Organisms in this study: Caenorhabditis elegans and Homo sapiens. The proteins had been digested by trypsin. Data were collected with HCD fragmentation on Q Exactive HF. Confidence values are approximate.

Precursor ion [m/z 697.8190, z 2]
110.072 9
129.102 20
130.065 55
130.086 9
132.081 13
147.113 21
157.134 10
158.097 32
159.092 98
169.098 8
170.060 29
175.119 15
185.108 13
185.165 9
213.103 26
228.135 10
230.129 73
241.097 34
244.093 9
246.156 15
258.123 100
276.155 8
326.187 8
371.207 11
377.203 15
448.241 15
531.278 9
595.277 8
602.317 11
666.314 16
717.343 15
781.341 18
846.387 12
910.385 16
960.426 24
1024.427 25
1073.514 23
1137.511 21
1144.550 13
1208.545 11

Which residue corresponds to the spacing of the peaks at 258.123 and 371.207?
The gap equals 113.084 and corresponds to leucine or isoleucine (L/I), which has a residue mass of 113.084.

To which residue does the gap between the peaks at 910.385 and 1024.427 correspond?
The peaks are 114.042 apart, matching asparagine (N) with residue mass 114.043.

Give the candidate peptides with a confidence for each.
WALNEDAM[+15.9949]ATEK (99%)

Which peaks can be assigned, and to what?
129.10,y1-H2O
130.09,y1-NH3
147.11,y1
159.09,immonium W
228.14,int. LN
230.13,a2
244.09,int. NE
258.12,b2
276.16,y2
371.21,b3
377.20,y3
448.24,y4
531.28,y5-CH4SO
595.28,y5
602.32,y6-CH4SO
666.31,y6
717.34,y7-CH4SO
781.34,y7
846.39,y8-CH4SO
910.39,y8
960.43,y9-CH4SO
1024.43,y9
1073.51,y10-CH4SO
1137.51,y10
1144.55,y11-CH4SO
1208.55,y11